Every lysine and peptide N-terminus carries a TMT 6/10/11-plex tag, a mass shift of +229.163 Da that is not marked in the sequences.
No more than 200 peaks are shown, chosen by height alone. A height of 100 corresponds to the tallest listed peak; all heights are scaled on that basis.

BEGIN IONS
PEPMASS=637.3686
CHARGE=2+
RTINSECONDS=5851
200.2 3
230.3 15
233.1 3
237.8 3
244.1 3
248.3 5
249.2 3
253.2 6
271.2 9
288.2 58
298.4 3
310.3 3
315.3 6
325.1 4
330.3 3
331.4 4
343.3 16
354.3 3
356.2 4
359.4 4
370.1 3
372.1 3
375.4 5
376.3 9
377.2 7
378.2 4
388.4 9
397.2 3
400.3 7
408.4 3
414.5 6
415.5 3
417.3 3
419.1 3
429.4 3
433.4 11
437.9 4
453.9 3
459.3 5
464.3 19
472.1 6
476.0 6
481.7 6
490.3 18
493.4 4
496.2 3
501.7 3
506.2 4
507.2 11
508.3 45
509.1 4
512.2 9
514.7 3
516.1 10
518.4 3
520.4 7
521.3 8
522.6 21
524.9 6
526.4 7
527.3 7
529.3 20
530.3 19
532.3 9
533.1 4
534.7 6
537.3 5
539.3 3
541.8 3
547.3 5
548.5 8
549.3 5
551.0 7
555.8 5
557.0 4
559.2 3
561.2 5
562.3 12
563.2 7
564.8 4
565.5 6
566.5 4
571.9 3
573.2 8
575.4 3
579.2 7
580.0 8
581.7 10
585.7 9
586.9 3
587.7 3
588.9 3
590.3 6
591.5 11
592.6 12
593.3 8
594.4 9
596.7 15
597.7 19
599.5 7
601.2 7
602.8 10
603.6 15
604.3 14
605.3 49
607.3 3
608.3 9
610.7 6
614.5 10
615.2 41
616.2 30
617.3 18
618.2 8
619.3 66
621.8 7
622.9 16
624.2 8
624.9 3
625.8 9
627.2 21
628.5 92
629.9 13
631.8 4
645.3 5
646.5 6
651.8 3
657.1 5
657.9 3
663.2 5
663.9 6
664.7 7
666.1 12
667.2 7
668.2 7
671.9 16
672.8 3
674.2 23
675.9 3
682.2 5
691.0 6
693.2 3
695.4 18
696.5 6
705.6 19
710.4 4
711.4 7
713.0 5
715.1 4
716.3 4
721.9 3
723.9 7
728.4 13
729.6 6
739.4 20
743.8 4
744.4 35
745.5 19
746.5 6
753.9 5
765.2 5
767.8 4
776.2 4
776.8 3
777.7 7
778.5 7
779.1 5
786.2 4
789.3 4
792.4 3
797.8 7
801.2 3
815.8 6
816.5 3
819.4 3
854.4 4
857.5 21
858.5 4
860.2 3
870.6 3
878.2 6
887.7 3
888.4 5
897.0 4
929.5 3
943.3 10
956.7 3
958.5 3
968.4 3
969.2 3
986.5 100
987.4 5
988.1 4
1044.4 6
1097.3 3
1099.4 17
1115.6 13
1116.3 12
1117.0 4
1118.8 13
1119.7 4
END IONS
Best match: TQGVELEIR
Confidence in the match: 99%
Elemental formula: C52[13C]4H97N14[15N]O18 | Calculated mass: 1272.7241 Da | Matched intensity: 23% | Cleavages seen: 7 of 8 | Neutral mass: 1272.723 Da | Residues whose order the peaks leave open: T1-Q2
Peak assignments:
- 986.5: b7
- 628.5: prec-18^2
- 288.2: y2
- 615.2: b4
- 744.4: b5
- 857.5: b6
- 745.5: b5 isotope
- 1099.4: b8
- 516.1: b3
- 271.2: y2-17
- 459.3: b2
- 987.4: b7 isotope
- 858.5: b6 isotope
- 417.3: y3

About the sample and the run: The protein sample was treated with trypsin for digestion. Tandem mass spectra were obtained on Orbitrap Fusion Lumos by means of CID fragmentation. Fragment tolerance: 0.5 m/z.